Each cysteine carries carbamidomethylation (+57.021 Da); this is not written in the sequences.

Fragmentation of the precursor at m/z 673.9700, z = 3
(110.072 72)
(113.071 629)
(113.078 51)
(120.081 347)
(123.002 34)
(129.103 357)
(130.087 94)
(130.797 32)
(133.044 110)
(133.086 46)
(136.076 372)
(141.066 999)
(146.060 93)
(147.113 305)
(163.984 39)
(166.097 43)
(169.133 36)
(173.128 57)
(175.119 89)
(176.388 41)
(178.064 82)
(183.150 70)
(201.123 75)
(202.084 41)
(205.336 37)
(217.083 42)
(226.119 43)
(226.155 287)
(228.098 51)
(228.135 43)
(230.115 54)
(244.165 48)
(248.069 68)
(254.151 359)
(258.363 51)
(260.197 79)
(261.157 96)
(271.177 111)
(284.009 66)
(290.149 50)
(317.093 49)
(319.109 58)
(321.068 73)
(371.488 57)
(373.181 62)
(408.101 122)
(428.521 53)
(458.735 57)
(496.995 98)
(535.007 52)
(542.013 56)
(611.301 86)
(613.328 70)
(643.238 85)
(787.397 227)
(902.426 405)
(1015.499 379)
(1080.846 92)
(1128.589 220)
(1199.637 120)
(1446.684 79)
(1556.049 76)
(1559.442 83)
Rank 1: (carb)-PLCCSCALLDSSHSELK (99%)
PTMs: carbamylation on the N-terminus; Chemical formula: C81H134N24O30S3; Theoretical neutral mass: 2018.8860 Da; Mass error: +1.1 ppm; Organism: Homo sapiens; Order taken from the database: S5-C6, H13-E15
Peak labels: 110.072 imm(H) | 113.071 a1 | 129.103 y1-H2O | 130.087 y1-NH3 | 133.044 imm(C(cam)) | 141.066 b1 | 147.113 y1 | 217.083 int SE | 226.155 a2 | 248.069 int CS | 254.151 b2 | 260.197 y2 | 319.109 int SCA | 321.068 int CC | 408.101 int CCS | 613.328 y5 | 643.238 b5-H2O | 787.397 y7 | 902.426 y8 | 1015.499 y9 | 1128.589 y10 | 1199.637 y11 | 1446.684 y13

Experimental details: The sample material stems from Homo sapiens. Method study testing whether an ultra-tolerant (±500 Da) Sequest database search can assign the many unmatched MS/MS spectra in shotgun proteomics as peptides carrying known or unknown modifications. A deep HEK293T cell proteome dataset, fractionated into 12 fractions each acquired twice, served as test data. Sample conditions: strain: HEK293T; material: cells; method: Q Exactive, data-dependent MS/MS. Proteolytic enzyme: trypsin. Fragmentation by HCD.